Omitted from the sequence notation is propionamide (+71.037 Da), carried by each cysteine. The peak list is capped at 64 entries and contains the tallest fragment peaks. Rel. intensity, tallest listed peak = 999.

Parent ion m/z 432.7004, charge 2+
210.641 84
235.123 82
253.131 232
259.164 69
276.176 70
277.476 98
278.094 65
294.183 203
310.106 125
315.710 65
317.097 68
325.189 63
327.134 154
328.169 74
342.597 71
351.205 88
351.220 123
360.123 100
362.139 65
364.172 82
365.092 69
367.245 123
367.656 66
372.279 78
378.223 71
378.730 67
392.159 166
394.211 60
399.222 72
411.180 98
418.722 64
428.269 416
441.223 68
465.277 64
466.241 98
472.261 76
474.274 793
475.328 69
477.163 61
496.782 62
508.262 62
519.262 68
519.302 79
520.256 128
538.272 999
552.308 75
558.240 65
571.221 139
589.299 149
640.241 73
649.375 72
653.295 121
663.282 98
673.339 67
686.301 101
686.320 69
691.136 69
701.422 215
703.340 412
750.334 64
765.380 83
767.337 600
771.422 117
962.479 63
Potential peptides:
#1 PNDPM(ox)FK | 90%
#2 PNDP(ox)MFK | 10%
Formula: C38H57N9O12S | Calculated monoisotopic mass: 863.3847 Da | Precursor mass error: +1.7 ppm | Matched intensity: 45% | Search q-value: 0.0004 | Source protein: Citrate synthase, mitochondrial (CS, O75390) | Location: 369-375 | Measured neutral mass: 863.386 Da | Specificity: one end was not made by the enzyme
Labelled peaks (best match):
y2	294.183
y3	441.223
y4	538.272
y5	653.295
y6	767.337
b3	327.134
b5	571.221
y4-CH4SO	474.274
y5-CH4SO	589.299
y6-CH4SO	703.340
b3-NH3	310.106
int. DPM(ox)	360.123

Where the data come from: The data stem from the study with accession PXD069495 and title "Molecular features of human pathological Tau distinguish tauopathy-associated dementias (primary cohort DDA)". Source organism: Homo sapiens. Sample conditions: material: cerebral cortex; clinical group: Alzheimer disease; extract: sarkosyl-insoluble fraction. Enzyme: trypsin. The spectra were recorded on timsTOF Pro.